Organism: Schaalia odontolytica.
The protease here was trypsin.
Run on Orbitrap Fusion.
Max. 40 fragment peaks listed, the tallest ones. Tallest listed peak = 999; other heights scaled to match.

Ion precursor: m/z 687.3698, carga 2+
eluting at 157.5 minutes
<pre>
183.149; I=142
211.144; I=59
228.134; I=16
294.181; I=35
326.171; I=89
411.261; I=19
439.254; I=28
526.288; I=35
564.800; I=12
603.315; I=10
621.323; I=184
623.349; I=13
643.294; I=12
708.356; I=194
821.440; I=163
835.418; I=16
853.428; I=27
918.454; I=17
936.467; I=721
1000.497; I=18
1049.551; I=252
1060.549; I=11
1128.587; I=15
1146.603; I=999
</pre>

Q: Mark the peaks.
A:
int(PI-CO)	183.149
int(PI)	211.144
b3	228.134
y2	294.181
int(PID)	326.171
int(PIDL)	439.254
int(PIDLS)	526.288
y10-H2O^2+	564.800
y5-H2O	603.315
y5	621.323
y6	708.356
y7	821.440
y8-H2O	918.454
y8	936.467
y9	1049.551
y10-H2O	1128.587
y10	1146.603

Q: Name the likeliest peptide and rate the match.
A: AGVPIDLSPTEFK (near certain)